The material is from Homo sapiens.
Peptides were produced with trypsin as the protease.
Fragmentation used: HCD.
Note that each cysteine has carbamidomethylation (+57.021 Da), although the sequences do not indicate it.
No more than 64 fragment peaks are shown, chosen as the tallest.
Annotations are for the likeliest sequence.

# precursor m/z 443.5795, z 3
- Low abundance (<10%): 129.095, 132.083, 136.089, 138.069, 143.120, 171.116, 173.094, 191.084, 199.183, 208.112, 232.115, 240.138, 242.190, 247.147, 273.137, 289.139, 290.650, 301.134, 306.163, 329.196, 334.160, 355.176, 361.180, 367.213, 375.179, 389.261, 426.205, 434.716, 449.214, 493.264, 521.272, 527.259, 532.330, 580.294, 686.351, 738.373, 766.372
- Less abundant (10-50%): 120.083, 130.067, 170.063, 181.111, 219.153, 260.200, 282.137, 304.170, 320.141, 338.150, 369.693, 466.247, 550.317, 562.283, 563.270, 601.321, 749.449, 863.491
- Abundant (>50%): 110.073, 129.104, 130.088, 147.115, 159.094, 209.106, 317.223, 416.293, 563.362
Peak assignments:
  147.115 y1 +K
  260.200 y2 +L
  317.223 y3 +G
  416.293 y4 +V
  563.362 y5 +F
  749.449 y6 +W
  863.491 y7 +N
  209.106 b2 +HA
  338.150 b3 +E
  466.247 b4 +K
  580.294 b5 +N
  290.650 b5²⁺
  766.372 b6 +W
  129.104 y1-H2O
  130.088 y1-NH3
  242.190 y2-H2O
  320.141 b3-H2O
  562.283 b5-H2O
  563.270 b5-NH3
  282.137 b5-NH3²⁺
  375.179 b6-NH3²⁺
  181.111 a2
  143.120 GL-CO internal
  171.116 GL internal
  219.153 FV-CO internal
  247.147 FV internal
  273.137 NW-CO internal
  301.134 NW internal
  304.170 FVG internal
  306.163 WF-CO internal
  334.160 WF internal
  110.073 immonium H
  120.083 immonium F
  159.094 immonium W
Call: HAEKNWFVGLK - near certain
PTMs: none | Calculated mass: 1327.7037 Da | Mass error: +9.7 ppm | Matched intensity: 82% | Bond coverage: 9 of 10 | Protein: Fibroblast growth factor 1 (FGF1, P05230) | Position in protein: 117-127 | Precursor neutral mass: 1327.717 Da